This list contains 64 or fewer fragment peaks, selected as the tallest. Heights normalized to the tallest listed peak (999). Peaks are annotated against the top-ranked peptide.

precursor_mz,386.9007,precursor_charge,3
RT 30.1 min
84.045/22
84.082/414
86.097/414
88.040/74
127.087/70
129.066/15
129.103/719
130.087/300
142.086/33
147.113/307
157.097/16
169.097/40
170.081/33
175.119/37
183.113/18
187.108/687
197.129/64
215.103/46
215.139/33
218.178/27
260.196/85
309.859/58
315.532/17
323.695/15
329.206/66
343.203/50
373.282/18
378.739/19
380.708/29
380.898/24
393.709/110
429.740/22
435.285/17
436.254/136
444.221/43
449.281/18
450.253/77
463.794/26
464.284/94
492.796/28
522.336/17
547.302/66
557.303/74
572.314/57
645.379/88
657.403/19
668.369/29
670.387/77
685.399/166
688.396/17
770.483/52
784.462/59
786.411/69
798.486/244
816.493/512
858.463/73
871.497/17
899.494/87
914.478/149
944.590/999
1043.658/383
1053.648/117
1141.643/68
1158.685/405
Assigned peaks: 147.113: y_1 | 260.196: y_2 | 373.282: y_3 | 816.493: y_7 | 944.590: y_8 | 1043.658: y_9 | 522.336: y_9++ | 215.103: b_2 | 786.411: b_7 | 393.709: b_7++ | 899.494: b_8 | 450.253: b_8++ | 129.103: y_1-H2O | 130.087: y_1-NH3 | 798.486: y_7-H2O | 463.794: y_8-H2O++ | 464.284: y_8-NH3++ | 88.040: a_1 | 187.108: a_2 | 871.497: a_8 | 380.898: precursor-H2O+++ | 1158.685: precursor | 444.221: internal-GRTE | 84.045: E-H2O immonium | 84.082: K-NH3 immonium | 86.097: L/I immonium
Peptide call: DVKGRTEILK
How sure: very high
PTMs: none
Chemical formula: C50H91N15O16
Theoretical neutral mass: 1157.6768 Da
Intensity explained: 76%
Bonds covered: 6 of 9
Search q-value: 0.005
Organism: Homo sapiens
Precursor neutral mass: 1157.680 Da

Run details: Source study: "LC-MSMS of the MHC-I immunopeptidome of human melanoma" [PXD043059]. Origin (species): Homo sapiens. The sample: extract: MHC class I immunoprecipitated peptides. Measurement was carried out with no protease digestion. Spectra were acquired on orbitrap.